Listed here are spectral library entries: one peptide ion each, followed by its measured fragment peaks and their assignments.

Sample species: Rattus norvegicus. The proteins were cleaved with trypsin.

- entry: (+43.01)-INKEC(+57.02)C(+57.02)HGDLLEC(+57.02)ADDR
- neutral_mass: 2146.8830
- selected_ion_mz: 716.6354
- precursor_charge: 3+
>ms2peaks
129.102 100 = a1
673.317 64
363.186 61
290.145 52 = y2
136.075 44
175.118 40 = y1
191.081 33
110.071 31 = Imm-H
147.112 31
526.250 26
258.144 25
765.281 23 = y6
276.155 22
354.143 21
636.238 20 = y5
120.081 18
1163.496 17 = y10
157.097 16 = b1
163.086 16
878.364 15 = y7
423.165 14
991.448 12 = y8
130.086 12
226.118 12
699.296 11
283.143 10
240.133 9
345.176 9
311.138 9
380.161 8
133.043 8 = Imm-C(cam)
126.066 8
209.091 8
541.227 7
362.134 7
476.210 7 = y4
217.129 7
365.181 6
228.133 6
217.081 6
557.722 6
243.145 6 = a2
1106.473 6 = y9
444.158 5
102.055 5 = Imm-E
158.092 5 = y1-NH3
579.224 5 = b9^2
441.176 5
571.213 5 = b9-NH3^2 iso1
655.305 5
759.216 4
747.269 4 = y6-H2O
310.112 4 = y5-NH3^2
939.379 4 = y15^2
398.170 4
501.181 4
405.172 4 = y3
508.239 4
996.400 4 = y16^2
509.202 4
261.115 4
866.325 4 = y14-H2O^2
183.113 4
570.713 4 = b9-NH3^2
ID confidence: 0.90